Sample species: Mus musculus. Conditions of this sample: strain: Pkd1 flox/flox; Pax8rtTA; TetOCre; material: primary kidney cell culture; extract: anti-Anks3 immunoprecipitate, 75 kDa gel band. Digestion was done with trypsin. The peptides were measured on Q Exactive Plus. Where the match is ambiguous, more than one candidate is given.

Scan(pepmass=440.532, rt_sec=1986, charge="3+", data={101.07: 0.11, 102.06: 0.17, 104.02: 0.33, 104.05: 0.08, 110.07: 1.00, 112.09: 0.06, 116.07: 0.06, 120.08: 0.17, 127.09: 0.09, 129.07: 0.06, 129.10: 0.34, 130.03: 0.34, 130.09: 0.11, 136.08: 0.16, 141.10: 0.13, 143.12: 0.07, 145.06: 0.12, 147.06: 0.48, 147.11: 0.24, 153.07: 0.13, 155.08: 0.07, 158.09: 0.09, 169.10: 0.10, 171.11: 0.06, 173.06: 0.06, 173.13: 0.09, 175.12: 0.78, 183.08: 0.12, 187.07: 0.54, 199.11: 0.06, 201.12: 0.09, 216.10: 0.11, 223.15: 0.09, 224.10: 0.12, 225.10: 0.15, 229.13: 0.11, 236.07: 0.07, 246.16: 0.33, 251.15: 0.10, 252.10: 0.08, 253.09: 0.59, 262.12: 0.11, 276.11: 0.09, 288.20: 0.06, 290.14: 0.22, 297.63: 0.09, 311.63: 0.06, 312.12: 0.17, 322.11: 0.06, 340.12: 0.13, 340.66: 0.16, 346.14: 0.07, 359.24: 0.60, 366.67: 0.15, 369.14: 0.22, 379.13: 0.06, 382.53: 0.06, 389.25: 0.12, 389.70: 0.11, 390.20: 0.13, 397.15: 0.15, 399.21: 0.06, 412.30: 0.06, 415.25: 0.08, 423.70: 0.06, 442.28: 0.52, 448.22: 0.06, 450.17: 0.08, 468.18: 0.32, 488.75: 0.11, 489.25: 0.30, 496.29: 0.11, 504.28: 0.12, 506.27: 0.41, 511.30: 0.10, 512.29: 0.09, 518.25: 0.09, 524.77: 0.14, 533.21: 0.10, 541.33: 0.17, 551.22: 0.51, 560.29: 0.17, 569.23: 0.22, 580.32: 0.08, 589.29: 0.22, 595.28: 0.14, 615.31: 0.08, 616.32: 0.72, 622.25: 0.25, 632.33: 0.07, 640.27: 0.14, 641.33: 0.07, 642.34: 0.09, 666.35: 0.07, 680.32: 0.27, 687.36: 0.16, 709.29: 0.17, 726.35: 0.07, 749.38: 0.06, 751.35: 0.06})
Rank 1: DHSGATAC(pam)M(ox)LAR
How sure: 90%
Elemental formula: C51H86N18O19S2 | Theoretical neutral mass: 1318.5758 Da | Intensity explained: 51% | Cleavages seen: 10 of 11 | Precursor neutral mass: 1318.574 Da
Marked peaks: 101.07 int GA-28; 104.05 immonium M; 110.07 immonium H; 112.09 immonium R-17; 129.07 int GA; 145.06 int SG; 158.09 y1-17; 175.12 y1; 216.10 int SGA; 225.10 a2; 229.13 y2-17; 246.16 y2; 253.09 b2; 276.11 b6-18^2; 311.63 b7-18^2; 322.11 b3-18; 340.12 b3; 340.66 y5^2; 359.24 y3; 379.13 b4-18; 397.15 b4; 442.28 y4-64; 450.17 b5-18; 468.18 b5; 489.25 y4-17; 506.27 y4; 551.22 b6-18; 569.23 b6; 616.32 y5-64; 622.25 b7-18; 640.27 b7; 680.32 y5; 687.36 y6-64; 751.35 y6